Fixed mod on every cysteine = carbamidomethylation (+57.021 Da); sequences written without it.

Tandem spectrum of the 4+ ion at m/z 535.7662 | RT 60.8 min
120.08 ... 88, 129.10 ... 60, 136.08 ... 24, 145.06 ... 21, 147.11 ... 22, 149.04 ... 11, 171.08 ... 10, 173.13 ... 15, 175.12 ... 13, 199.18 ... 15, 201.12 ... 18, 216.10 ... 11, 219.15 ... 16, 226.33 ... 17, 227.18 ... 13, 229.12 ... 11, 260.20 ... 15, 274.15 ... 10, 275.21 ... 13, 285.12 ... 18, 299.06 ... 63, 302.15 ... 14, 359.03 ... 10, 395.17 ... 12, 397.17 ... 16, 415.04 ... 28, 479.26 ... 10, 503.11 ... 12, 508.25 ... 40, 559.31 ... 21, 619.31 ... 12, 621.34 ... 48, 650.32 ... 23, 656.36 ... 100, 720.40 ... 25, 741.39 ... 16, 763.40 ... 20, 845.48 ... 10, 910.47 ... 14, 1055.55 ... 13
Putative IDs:
* ISGAEGTKLDEEFLDMEKK, highly likely
PTMs: none | Chemical formula: C92H150N22O34S | Theoretical neutral mass: 2139.0406 Da | Error: -2.3 ppm | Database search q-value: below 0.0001 | From protein: Endophilin-A3 (Sh3gl3, O35180) | Species: Rattus norvegicus | Neutral mass: 2139.036 Da
Assigned peaks: {"120.08": "Imm-F", "129.10": "y1-H2O", "650.32": "y5", "147.11": "y1", "763.40": "y6", "201.12": "b2", "173.13": "a2", "910.47": "y7", "275.21": "y2", "216.10": "internal SGA"}
Further peaks fit a co-eluting peptide: HEQILVLDPPSDLK, charge 3, m/z 535.29; its peaks: y2 260.20, b3 395.17, b4 508.25, y5 559.31, b5 621.34, y6 656.36, b6 720.40

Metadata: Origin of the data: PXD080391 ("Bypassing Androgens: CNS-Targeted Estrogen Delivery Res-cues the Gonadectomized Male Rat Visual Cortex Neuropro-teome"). Taxon: Rattus norvegicus. Sample details: strain: Brown Norway; material: visual cortex. Peptides were generated by digestion with trypsin. Instrument for these spectra: Orbitrap Exploris 480.